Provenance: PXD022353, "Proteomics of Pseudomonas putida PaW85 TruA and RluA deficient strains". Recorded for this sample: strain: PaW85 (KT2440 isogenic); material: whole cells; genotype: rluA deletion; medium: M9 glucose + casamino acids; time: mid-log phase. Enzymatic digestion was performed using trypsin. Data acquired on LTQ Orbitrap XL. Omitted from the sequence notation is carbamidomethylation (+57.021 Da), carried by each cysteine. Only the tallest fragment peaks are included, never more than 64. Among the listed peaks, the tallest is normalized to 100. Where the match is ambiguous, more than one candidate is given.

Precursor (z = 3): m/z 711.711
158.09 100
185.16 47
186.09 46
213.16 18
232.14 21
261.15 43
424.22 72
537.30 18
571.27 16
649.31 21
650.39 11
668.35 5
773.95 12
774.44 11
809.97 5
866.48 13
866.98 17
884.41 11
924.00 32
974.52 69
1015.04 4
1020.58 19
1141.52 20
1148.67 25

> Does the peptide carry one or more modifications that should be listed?
Nope.

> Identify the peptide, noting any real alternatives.
- NATDNAGDLIKELQLIYNK, confident, 99%

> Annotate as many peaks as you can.
158.09 -> a2, 186.09 -> b2, 261.15 -> y2, 424.22 -> y3, 537.30 -> y4, 650.39 -> y5, 773.95 -> y13^2, 866.48 -> y15^2, 866.98 -> y15^2+i, 924.00 -> y16^2, 974.52 -> y17^2, 1020.58 -> y8, 1148.67 -> y9

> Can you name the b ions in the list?
b2.

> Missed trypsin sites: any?
1, C-terminal to K11.